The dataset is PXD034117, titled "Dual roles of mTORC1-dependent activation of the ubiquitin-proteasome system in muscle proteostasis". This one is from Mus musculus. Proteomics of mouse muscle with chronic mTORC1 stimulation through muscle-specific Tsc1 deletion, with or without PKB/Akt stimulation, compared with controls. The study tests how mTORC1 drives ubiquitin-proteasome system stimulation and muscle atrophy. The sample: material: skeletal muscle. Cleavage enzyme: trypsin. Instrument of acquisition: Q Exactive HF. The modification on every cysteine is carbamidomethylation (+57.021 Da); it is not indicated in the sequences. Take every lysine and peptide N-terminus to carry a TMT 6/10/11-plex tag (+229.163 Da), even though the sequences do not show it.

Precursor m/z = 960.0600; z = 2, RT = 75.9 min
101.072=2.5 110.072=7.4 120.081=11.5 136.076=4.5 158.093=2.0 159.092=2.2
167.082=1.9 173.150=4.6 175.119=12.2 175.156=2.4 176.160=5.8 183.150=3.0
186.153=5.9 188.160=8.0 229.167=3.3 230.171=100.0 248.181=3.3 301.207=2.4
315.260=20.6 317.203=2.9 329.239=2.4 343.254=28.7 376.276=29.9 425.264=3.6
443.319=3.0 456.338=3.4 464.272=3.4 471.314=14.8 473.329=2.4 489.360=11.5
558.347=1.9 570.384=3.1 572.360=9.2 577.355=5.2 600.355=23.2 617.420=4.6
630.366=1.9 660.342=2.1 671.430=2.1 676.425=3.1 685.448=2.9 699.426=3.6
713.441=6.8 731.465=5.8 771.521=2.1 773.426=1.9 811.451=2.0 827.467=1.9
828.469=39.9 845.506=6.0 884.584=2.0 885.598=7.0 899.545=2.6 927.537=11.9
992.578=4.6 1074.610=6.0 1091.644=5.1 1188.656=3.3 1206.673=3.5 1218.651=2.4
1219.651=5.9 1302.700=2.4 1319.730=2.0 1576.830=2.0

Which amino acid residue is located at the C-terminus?
K, lysine.

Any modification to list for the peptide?
No, none to report.

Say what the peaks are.
y1 = 376.276; y2 = 489.360; y3 = 617.420; y4 = 731.465; y5 = 845.506; y6 = 992.578; y7 = 1091.644; y8 = 1206.673; b1 = 343.254; b2 = 471.314; b3 = 600.355; b4 = 713.441; b5 = 828.469; b6 = 927.537; b7 = 1074.610; b8 = 1188.656; b9 = 1302.700; b5-NH3 = 811.451; a1 = 315.260; a2 = 443.319; a3 = 572.360; a4 = 685.448; a6 = 899.545; Q immonium = 101.072; F immonium = 120.081; tag ion = 230.171

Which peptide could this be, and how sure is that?
1. LQEIDVFNNQLK - 0.99

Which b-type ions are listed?
b1, b2, b3, b4, b5, b6, b7, b8 and b9.

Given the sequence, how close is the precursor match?
Error +6.5 ppm vs. calculated m/z 960.0538.

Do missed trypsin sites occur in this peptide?
None present.